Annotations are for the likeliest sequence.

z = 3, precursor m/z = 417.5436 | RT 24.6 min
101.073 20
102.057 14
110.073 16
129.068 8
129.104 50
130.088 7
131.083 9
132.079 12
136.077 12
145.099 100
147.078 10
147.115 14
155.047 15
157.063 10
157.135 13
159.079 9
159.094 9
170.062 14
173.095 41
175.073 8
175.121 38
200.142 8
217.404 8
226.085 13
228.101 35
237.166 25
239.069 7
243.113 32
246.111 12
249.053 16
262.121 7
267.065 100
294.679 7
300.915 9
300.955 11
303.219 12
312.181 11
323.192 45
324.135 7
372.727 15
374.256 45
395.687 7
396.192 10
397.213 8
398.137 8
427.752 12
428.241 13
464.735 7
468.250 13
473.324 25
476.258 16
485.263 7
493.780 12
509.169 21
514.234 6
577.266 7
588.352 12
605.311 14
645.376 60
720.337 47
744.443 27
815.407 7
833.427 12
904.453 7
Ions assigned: 147.115 [y1 +K], 397.213 [y3 +YS], 468.250 [y4 +A], 605.311 [y5 +H], 720.337 [y6 +D], 833.427 [y7 +I], 904.453 [y8 +A], 173.095 [b2 +TA], 129.104 [y1-H2O], 130.088 [y1-NH3], 815.407 [y7-H2O], 145.099 [a2], 228.101 [internal-ASS-H2O], 246.111 [internal-ASS], 324.135 [internal-DHA], 110.073 [Imm-H], 136.077 [Imm-Y]
Sequence: TASSAIDHAYSK
Certainty: very high
Precursor mass error: +12.0 ppm
Backbone bonds with an ion: 8 of 11
Source protein: Small ribosomal subunit protein bS20 (rpsT, A0AB35G214)
Protein positions: 52-63
Precursor neutral mass: 1249.609 Da
Order not fixed by the main ion series: T1-A2, Y10-S11

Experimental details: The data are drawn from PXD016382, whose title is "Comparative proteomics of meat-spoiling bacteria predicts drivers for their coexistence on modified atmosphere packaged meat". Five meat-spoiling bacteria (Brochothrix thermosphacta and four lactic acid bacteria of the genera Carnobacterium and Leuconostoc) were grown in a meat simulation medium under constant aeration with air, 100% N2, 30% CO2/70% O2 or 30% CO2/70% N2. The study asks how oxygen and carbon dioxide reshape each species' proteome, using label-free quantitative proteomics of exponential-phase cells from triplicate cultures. Sample conditions: material: bacterial cells; medium: meat simulation medium; time: exponential growth phase. Protein cleavage by trypsin. MS2 spectra: HCD, acquired on Q Exactive HF-X.